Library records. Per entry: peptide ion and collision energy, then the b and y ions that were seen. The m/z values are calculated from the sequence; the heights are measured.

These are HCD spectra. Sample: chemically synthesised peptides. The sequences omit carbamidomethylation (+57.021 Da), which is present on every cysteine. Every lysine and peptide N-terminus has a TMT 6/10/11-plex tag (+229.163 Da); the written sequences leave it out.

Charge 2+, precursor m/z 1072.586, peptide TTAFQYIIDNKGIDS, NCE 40
331.218(640) (b1), 432.266(780) (b2), 503.303(1000) (b3), 650.371(640) (b4),
748.440(170) (y5), 778.430(880) (b5), 862.483(350) (y6), 877.498(30) (b11(2+)),
906.009(70) (b12(2+)), 941.493(540) (b6), 977.510(150) (y7), 1020.064(20) (b14(2+)),
1054.577(220) (b7), 1090.594(110) (y8), 1167.661(60) (b8), 1203.678(40) (y9),
1282.688(80) (b9), 1366.742(40) (y10), 1396.731(30) (b10)

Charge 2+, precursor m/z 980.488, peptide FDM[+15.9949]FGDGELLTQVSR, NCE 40
175.119(430) (y1), 262.151(100) (y2), 361.219(70) (y3), 377.239(270) (b1),
489.278(180) (y4), 492.266(1000) (b2), 590.326(90) (y5), 639.301(70) (b3),
703.410(60) (y6), 816.494(190) (y7), 843.391(20) (b5), 945.536(30) (y8),
1002.558(640) (y9), 1015.439(30) (b7), 1174.606(80) (y11), 1321.675(80) (y12)

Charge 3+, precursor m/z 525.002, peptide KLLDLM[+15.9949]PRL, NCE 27
294.218(70) (b1(2+)), 350.760(90) (b2(2+)), 385.256(40) (y3), 407.302(150) (b3(2+)),
464.815(1000) (b4(2+)), 521.357(90) (b5(2+)), 594.875(310) (b6(2+)), 645.375(270) (y5),
760.402(30) (y6), 873.486(30) (y7), 986.570(20) (y8)

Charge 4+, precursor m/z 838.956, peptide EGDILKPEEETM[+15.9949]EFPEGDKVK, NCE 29
359.213(100) (b1), 376.276(250) (y1), 416.805(850) (y3(2+)), 475.344(100) (y2),
502.829(400) (y5(2+)), 531.261(550) (b3), 557.847(1000) (b6(2+)), 615.877(500) (y7(2+)),
644.345(150) (b4), 670.895(200) (b8(2+)), 689.411(250) (y8(2+)), 735.416(250) (b9(2+)),
753.932(100) (y9(2+)), 757.429(350) (b5), 799.938(250) (b10(2+)), 827.450(50) (y10(2+)),
832.602(100) (y3), 850.461(150) (b11(2+)), 877.974(100) (y11(2+)), 941.520(150) (y18(3+)),
988.500(150) (b13(2+)), 1004.650(100) (y5), 1007.016(50) (y13(2+)), 1062.035(100) (b14(2+)),
1114.687(150) (b6), 1120.064(200) (y15(2+)), 1230.746(400) (y7), 1261.106(100) (b18(2+)),
1377.814(50) (y8), 1489.270(50) (b20(2+))

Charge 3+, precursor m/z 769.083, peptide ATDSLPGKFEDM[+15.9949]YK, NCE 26
517.282(500) (b3), 686.374(250) (y3), 717.398(250) (b5), 794.926(250) (y9(2+)),
810.438(1000) (b11(2+)), 894.984(500) (y11(2+))

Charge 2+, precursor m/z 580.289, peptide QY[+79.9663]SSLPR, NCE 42
175.119(910) (y1), 272.172(1000) (y2), 358.229(460) (b1), 385.256(200) (y3),
401.678(600) (y6(2+)), 472.288(100) (y4), 559.320(70) (y5), 601.258(180) (b2),
688.290(140) (b3), 775.323(310) (b4), 802.349(60) (y6), 888.407(90) (b5)

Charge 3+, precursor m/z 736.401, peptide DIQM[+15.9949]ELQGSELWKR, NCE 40
175.119(478) (y1), 266.692(14) (y2(2+)), 345.197(1000) (b1), 359.732(29) (y3(2+)),
416.274(319) (y4(2+)), 458.281(493) (b2), 480.795(87) (y5(2+)), 524.311(43) (y6(2+)),
532.377(58) (y2), 552.822(87) (y7(2+)), 586.340(725) (b3), 616.851(116) (y8(2+)),
673.393(246) (y9(2+)), 718.456(101) (y3), 733.375(87) (b4), 737.914(116) (y10(2+)),
831.540(130) (y4), 862.418(145) (b5), 960.583(58) (y5), 975.502(58) (b6),
1047.615(72) (y6), 1104.636(377) (y7), 1232.695(203) (y8), 1345.779(101) (y9),
1474.822(58) (y10)

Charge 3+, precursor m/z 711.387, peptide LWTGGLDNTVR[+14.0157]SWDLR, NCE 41
175.119(330) (y1), 288.203(1000) (y2), 343.254(250) (b1), 403.230(20) (y3),
473.267(10) (y7(2+)), 529.334(90) (b2), 580.812(90) (y9(2+)), 589.309(20) (y4),
630.381(60) (b3), 676.341(80) (y5), 687.403(40) (b4), 728.909(10) (b11(2+)),
744.424(120) (b5), 772.425(10) (b12(2+)), 802.413(20) (y14(2+)), 857.508(20) (b6),
895.453(20) (y15(2+)), 922.978(80) (b14(2+)), 972.535(70) (b7), 979.520(10) (b15(2+)),
1086.578(30) (b8), 1187.626(10) (b9)

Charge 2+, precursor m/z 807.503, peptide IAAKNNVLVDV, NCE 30
233.113(20) (y2), 343.254(100) (b1), 414.291(40) (b2), 478.818(30) (b5(2+)),
485.328(20) (b3), 535.840(170) (b6(2+)), 585.374(580) (b7(2+)), 641.916(1000) (b8(2+)),
691.450(830) (b9(2+)), 748.964(860) (b10(2+)), 842.586(10) (b4), 1070.672(10) (b6),
1129.678(10) (y8), 1169.741(20) (b7), 1200.715(10) (y9), 1271.752(40) (y10),
1282.825(10) (b8)

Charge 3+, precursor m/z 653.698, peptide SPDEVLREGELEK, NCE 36
253.163(100) (y2(2+)), 309.705(20) (y3(2+)), 317.202(440) (b1), 376.276(410) (y1),
505.318(260) (y2), 513.793(230) (b7(2+)), 529.282(570) (b3), 545.309(40) (y7(2+)),
578.314(20) (b8(2+)), 601.851(40) (y8(2+)), 606.825(30) (b9(2+)), 618.402(340) (y3),
651.385(430) (y9(2+)), 658.325(510) (b4), 671.346(250) (b10(2+)), 715.906(1000) (y10(2+)),
727.888(30) (b11(2+)), 747.445(100) (y4), 757.393(410) (b5), 773.420(80) (y11(2+)),
792.409(250) (b12(2+)), 804.466(290) (y5), 821.946(960) (y12(2+)), 870.477(150) (b6),
933.509(230) (y6)